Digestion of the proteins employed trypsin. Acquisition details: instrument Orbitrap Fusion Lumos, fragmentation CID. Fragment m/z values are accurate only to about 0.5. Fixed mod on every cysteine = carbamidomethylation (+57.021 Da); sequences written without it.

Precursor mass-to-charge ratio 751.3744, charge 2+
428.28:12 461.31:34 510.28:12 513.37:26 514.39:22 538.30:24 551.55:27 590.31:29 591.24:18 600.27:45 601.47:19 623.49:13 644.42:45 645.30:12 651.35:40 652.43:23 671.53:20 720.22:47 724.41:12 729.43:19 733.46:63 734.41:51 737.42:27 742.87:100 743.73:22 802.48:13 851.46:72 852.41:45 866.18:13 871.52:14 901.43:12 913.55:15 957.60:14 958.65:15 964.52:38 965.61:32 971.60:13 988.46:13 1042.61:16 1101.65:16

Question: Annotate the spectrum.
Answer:
461.31 → y4
510.28 → a5
538.30 → b5
551.55 → y9^2+
590.31 → y5
644.42 → y11^2+
651.35 → b6
737.42 → y6
742.87 → p-H2O^2+
851.46 → y7
852.41 → y7 iso1
964.52 → y8
1101.65 → y9

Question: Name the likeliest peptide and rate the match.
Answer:
1. TIADHLNFESQAR (99%)